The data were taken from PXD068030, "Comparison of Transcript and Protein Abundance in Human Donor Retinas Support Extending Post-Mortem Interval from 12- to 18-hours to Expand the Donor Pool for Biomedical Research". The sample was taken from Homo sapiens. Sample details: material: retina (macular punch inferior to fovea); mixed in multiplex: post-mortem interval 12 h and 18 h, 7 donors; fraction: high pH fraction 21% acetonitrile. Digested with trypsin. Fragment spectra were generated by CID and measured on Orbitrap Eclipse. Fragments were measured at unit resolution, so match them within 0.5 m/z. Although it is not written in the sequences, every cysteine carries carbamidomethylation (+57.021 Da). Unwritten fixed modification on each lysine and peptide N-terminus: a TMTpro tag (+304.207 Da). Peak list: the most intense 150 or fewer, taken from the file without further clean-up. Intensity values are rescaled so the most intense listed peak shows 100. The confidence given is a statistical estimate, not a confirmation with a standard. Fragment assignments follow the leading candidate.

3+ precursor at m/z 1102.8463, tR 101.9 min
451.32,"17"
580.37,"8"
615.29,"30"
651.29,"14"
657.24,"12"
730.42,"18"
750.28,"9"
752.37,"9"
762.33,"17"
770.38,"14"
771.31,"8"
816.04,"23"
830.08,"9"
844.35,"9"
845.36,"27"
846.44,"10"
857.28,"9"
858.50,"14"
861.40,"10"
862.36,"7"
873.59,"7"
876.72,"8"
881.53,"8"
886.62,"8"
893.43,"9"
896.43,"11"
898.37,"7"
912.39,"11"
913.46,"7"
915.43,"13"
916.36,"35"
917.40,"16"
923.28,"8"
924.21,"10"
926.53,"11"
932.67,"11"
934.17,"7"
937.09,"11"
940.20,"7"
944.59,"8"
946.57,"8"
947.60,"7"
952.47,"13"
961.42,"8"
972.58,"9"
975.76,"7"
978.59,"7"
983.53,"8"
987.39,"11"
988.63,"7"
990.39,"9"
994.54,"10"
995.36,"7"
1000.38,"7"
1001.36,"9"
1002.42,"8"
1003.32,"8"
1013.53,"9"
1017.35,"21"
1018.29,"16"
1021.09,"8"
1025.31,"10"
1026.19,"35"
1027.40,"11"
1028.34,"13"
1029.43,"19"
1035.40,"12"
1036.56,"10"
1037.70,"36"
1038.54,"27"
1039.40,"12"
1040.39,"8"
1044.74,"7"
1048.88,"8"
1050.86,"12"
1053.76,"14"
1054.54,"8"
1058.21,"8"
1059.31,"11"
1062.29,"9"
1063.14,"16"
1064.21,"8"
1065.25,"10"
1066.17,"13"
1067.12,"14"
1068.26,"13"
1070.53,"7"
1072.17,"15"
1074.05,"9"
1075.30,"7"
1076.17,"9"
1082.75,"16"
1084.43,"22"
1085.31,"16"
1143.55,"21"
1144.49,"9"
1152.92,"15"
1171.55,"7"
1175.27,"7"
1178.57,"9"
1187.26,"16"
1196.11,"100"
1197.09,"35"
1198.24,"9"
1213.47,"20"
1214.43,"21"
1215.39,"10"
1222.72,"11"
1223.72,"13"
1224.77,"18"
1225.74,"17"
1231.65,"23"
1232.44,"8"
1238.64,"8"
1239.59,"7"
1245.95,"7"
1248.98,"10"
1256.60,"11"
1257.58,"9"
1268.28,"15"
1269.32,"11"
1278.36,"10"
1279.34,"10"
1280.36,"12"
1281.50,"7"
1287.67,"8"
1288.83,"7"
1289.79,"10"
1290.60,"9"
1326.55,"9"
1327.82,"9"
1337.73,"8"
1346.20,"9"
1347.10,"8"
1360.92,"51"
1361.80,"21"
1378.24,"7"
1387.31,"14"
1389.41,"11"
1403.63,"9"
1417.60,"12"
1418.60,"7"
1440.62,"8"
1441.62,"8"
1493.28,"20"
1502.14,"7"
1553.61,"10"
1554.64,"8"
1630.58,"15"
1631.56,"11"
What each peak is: 615.29 -> y5+; 730.42 -> y6+; 845.36 -> y7+; 916.36 -> y8+; 1029.43 -> y9+; 1143.55 -> y10+; 1256.60 -> y11+; 1403.63 -> y12+; 912.39 -> b5+; 1084.43 -> b7+; 1171.55 -> b8+; 1417.60 -> b10+; 1630.58 -> b12+; 952.47 -> b14++; 1026.19 -> b15++; 1196.11 -> b18++; 1231.65 -> b19++; 1502.14 -> b24++; 898.37 -> y8-H2O+; 1238.64 -> y11-H2O+; 1337.73 -> b21-H2O++; 846.44 -> y7+ M+1; 913.46 -> b5+ M+1; 917.40 -> y8+ M+1; 1085.31 -> b7+ M+1; 1144.49 -> y10+ M+1; 1257.58 -> y11+ M+1; 1418.60 -> b10+ M+1; 1631.56 -> b12+ M+1
Top candidate: SDFEEN(+0.98)GSMDNVCLFLNLAN(+0.98)DPTIER
Confidence: highly likely
Could also be: SDFEEN(+0.98)GSMDNVCLFLN(+0.98)LANDPTIER (less likely)
Formula: C134[13C]7H217N33[15N]2O52S2
Calculated monoisotopic mass: 3305.5029 Da
Mass error: +4.3 ppm
Explained intensity: 27%
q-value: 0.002
Protein match: V-type proton ATPase subunit B, brain isoform (ATP6V1B2, P21281)
Location: 246-271
Taxon: Homo sapiens
Precursor neutral mass: 3305.517 Da